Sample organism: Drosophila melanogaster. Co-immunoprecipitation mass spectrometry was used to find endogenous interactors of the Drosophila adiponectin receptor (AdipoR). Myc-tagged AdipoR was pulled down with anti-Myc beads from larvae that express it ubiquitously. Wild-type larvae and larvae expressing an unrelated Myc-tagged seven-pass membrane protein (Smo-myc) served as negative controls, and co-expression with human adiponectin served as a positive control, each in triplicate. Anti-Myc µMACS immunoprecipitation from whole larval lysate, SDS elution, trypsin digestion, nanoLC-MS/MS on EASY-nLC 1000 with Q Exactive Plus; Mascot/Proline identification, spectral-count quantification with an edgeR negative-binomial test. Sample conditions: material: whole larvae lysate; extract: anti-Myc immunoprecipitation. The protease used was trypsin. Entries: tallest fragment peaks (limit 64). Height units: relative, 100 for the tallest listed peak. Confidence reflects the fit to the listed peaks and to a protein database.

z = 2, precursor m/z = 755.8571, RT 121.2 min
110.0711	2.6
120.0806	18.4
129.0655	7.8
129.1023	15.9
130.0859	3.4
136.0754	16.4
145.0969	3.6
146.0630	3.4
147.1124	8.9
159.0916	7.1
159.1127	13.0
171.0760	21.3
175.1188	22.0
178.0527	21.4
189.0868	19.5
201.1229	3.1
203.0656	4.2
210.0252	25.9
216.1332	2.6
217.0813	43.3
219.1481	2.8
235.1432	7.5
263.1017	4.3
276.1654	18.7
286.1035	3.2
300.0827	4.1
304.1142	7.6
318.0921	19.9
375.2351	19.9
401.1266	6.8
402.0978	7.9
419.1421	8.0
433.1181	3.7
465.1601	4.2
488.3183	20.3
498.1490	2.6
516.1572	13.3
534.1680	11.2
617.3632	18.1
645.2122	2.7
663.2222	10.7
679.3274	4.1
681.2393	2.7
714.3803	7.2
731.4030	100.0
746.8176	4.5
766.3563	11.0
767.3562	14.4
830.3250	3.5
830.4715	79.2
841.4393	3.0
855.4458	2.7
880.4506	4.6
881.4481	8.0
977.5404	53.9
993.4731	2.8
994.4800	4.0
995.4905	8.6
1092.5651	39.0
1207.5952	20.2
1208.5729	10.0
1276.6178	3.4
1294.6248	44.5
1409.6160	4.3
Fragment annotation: y1 (175.12), y2 (276.17), y3 (375.24), y4 (488.32), y5 (617.36), y6 (731.40), y7 (830.47), y8 (977.54), y9 (1092.57), y10 (1207.60), y11 (1294.62), b2 (217.08), b3 (304.11), b4 (419.14), b5 (534.17), b6 (681.24), y6-NH3 (714.38), y11-H2O (1276.62), b3-H2O (286.10), b4-H2O (401.13), b5-H2O (516.16), b6-H2O (663.22), a2 (189.09), internal VT (201.12), internal DS (203.07), internal DF (263.10), internal DSD-H2O (300.08), internal DSD (318.09), internal DSDD (433.12), internal SDDF (465.16), imm. F (120.08)
Proposed peptide: TDSDDFVNELVTR
Posterior probability: 99%
Mods: none | Molecular formula: C63H99N17O26 | Calculated monoisotopic mass: 1509.6947 Da | Mass error: +3.3 ppm | Bond coverage: 11 of 12 | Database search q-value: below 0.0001 | Source protein: GH03795p (Dmel\CG18178, Q9VT38) | Position in protein: 177-189 | Protein's organism: Drosophila melanogaster | Neutral mass: 1509.700 Da | Stretches of unproven order: T1-D2